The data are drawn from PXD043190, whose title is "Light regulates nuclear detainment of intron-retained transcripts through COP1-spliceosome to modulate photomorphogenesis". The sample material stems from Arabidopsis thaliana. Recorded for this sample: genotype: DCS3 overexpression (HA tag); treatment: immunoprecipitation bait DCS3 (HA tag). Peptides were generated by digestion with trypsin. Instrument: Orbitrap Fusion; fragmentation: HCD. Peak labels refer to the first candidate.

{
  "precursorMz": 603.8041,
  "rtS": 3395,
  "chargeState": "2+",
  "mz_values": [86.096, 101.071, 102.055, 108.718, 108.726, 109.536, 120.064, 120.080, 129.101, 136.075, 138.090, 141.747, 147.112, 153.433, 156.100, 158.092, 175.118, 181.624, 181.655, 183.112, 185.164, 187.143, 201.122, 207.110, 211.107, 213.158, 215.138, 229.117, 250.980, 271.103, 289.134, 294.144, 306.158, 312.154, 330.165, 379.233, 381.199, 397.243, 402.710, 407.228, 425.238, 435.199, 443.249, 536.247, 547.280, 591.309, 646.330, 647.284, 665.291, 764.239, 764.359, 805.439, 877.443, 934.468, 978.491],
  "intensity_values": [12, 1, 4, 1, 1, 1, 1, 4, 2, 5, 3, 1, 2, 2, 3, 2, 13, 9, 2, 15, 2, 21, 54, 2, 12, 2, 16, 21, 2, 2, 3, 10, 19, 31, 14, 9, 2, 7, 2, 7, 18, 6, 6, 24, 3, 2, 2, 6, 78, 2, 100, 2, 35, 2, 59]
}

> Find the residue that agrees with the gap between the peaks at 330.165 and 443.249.
For a gap of 113.084, the match is leucine or isoleucine (L/I), with residue mass 113.084.

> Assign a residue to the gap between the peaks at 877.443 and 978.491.
The observed gap, 101.048, agrees with the residue mass of threonine (T), 101.048.

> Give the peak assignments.
175.118 y1 +R | 306.158 y2 +M | 435.199 y3 +E | 536.247 y4 +T | 665.291 y5 +E | 764.359 y6 +V | 877.443 y7 +L | 978.491 y8 +T | 229.117 b2 +EV | 330.165 b3 +T | 443.249 b4 +L | 158.092 y1-NH3 | 289.134 y2-NH3 | 647.284 y5-H2O | 211.107 b2-H2O | 312.154 b3-H2O | 425.238 b4-H2O | 102.055 a1 | 201.122 a2 | 185.164 int LV-CO | 187.143 int TL-CO | 213.158 int LV | 215.138 int TL | 86.096 Imm-L/I

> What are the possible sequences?
EVTLVETEMR
Match probability: 99%